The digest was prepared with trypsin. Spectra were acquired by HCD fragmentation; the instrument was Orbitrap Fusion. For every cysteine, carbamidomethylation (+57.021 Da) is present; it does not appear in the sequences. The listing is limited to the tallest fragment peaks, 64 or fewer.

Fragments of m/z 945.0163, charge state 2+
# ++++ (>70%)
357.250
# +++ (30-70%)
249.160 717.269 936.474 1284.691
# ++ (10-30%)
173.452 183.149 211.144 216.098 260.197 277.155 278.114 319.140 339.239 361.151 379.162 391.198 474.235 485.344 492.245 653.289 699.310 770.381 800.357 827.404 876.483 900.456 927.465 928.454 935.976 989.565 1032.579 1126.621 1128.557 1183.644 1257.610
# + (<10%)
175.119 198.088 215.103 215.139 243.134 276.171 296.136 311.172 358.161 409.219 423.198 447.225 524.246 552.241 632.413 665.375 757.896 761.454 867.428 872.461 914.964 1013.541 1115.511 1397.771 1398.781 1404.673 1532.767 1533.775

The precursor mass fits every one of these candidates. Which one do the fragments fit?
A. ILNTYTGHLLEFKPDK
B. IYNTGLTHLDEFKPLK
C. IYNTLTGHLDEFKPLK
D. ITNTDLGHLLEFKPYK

C: IYNTLTGHLDEFKPLK. Looking at matched b and y ions, we get 7 for A, 18 for B, 20 for C and 1 for D.

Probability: 99%
Labelled peaks:
ion	m/z
int(PL-CO)	183.149
int(NT-H2O)	198.088
int(PL)	211.144
int(TL)	215.139
int(NT)	216.098
a2	249.160
y2	260.197
int(FK)	276.171
b2	277.155
int(YN)	278.114
int(TGH)	296.136
y3-H2O	339.239
y3	357.250
int(LDE)	358.161
int(YNT-H2O)	361.151
int(YNT)	379.162
b3	391.198
int(LTGH)	409.219
int(GHLD)	423.198
b4-H2O	474.235
y4	485.344
b4	492.245
y5	632.413
y6	761.454
a8	872.461
y7	876.483
b8	900.456
y8	989.565
b9	1013.541
y9	1126.621
b10	1128.557
y10	1183.644
b11	1257.610
y11	1284.691
y12	1397.771
y12 isotope	1398.781
b12	1404.673
b13	1532.767
b13 isotope	1533.775